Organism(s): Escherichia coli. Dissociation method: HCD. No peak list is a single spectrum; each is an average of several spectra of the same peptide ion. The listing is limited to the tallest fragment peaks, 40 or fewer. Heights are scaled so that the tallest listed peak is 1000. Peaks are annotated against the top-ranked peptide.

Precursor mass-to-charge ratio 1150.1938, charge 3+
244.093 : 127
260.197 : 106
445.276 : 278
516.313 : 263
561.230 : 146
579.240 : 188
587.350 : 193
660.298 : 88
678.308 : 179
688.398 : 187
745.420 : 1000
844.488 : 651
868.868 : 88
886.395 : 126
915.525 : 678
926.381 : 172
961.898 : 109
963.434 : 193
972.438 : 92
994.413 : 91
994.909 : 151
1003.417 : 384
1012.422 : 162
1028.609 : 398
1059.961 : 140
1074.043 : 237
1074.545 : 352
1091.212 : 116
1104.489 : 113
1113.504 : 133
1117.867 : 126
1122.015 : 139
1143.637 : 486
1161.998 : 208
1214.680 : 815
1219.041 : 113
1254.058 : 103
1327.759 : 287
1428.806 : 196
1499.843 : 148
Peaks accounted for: 260.197 -> y2, 445.276 -> y4, 516.313 -> y5, 587.350 -> y6, 688.398 -> y7, 745.420 -> y8, 844.488 -> y9, 915.525 -> y10, 1028.609 -> y11, 1143.637 -> y12, 1214.680 -> y13, 1327.759 -> y14, 1428.806 -> y15, 1499.843 -> y16, 244.093 -> b3, 579.240 -> b6, 678.308 -> b7, 561.230 -> b6-H2O, 660.298 -> b7-H2O, 868.868 -> b16-H3PO4++, 926.381 -> b17-H3PO4++, 961.898 -> b18-H3PO4++, 1012.422 -> b19-H3PO4++, 1104.489 -> b21-H3PO4++, 1161.998 -> b22-H3PO4++, 1254.058 -> b24-H3PO4++
Candidates, best first:
  DAGYTAVIS(+79.97)HRS(+79.97)GETEDATIADLAVGTAAGQIK, toss-up
  DAGYTAVIS(+79.97)HRSGET(+79.97)EDATIADLAVGTAAGQIK, long shot
  DAGYTAVISHRS(+79.97)GET(+79.97)EDATIADLAVGTAAGQIK, long shot
These differ only in where the modification sits.
Protein's organism: Escherichia coli